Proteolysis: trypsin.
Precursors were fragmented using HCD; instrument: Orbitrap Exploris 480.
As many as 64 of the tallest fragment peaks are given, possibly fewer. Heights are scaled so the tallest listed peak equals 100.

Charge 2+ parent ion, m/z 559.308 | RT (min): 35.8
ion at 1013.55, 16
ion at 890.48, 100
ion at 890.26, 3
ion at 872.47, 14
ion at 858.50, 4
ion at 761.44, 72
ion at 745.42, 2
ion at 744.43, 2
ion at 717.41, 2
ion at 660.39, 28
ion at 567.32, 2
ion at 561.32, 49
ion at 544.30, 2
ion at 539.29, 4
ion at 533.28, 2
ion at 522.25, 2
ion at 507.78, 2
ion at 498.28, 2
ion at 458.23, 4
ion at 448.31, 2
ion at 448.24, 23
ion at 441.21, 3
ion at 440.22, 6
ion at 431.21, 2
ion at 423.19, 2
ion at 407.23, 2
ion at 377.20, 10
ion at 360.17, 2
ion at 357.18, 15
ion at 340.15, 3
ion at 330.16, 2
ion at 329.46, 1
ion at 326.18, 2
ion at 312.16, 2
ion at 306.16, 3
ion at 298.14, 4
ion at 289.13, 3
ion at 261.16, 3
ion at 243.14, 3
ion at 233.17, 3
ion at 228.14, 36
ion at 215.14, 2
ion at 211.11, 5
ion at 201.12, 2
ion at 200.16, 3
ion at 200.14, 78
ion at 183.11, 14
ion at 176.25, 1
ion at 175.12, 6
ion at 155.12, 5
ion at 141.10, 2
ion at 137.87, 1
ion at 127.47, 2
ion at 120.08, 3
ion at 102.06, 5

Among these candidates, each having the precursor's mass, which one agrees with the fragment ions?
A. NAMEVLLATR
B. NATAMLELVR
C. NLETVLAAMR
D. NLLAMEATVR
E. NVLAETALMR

C
Ion matches (b and y): 1 for A, 1 for B, 11 for C, 3 for D and 2 for E.

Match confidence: 99%
Peak identities:
102.06 immonium E
175.12 y1
183.11 TV-18 internal
200.14 a2
201.12 TV internal
211.11 b2-17
228.14 b2
243.14 LE internal
289.13 y2-17
306.16 y2
340.15 b3-17
357.18 b3
360.17 y3-17
377.20 y3
431.21 y4-17
440.22 b4-18
448.24 y4
458.23 b4
539.29 b5-18
544.30 y5-17
561.32 y5
660.39 y6
761.44 y7
872.47 y8-18
890.48 y8